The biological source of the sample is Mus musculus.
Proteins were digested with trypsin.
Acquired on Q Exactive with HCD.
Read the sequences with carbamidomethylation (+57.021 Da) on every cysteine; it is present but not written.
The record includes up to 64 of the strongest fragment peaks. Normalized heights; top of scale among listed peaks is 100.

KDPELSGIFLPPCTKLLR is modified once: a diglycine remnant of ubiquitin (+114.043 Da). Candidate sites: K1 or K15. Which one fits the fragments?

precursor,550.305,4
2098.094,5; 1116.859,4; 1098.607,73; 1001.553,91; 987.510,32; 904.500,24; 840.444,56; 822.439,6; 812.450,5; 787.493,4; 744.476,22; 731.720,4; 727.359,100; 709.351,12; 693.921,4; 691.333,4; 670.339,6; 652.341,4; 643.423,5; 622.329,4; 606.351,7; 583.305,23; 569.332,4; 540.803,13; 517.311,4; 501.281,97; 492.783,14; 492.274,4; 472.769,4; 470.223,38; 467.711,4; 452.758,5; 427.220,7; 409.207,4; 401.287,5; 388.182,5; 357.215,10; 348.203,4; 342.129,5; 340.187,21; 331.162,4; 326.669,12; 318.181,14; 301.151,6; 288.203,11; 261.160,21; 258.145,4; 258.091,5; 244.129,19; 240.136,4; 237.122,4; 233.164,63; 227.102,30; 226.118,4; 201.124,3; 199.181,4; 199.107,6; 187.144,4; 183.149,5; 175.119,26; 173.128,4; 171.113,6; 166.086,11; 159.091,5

Checked against b7 at 727.359, y7 at 1001.553 and y8 at 1098.607: K15 fits, no fit for K1. The modification resides on K15; written in full, KDPELSGIFLPPCTK(+114.04)LLR.

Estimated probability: 99%
Matched peaks:
* 175.12 = y1
* 288.20 = y2
* 401.29 = y3
* 643.42 = y4
* 744.48 = y5
* 904.50 = y6
* 452.76 = y6(2+)
* 1001.55 = y7
* 501.28 = y7(2+)
* 1098.61 = y8
* 606.35 = y9(2+)
* 244.13 = b2
* 470.22 = b4
* 583.31 = b5
* 670.34 = b6
* 727.36 = b7
* 840.44 = b8
* 987.51 = b9
* 492.27 = y7-H2O(2+)
* 540.80 = y8-H2O(2+)
* 226.12 = b2-H2O
* 227.10 = b2-NH3
* 326.67 = b6-H2O(2+)
* 709.35 = b7-H2O
* 822.44 = b8-H2O
* 812.45 = a8
* 171.11 = int(GI)
* 173.13 = int(LS-CO)
* 201.12 = int(LS)
* 233.16 = int(IF-CO)
* 240.14 = int(LSG-H2O)
* 258.09 = int(PC)
* 258.15 = int(LSG)
* 261.16 = int(IF)
* 318.18 = int(GIF)
* 340.19 = int(PEL)
* 342.13 = int(DPE)
* 427.22 = int(PELS)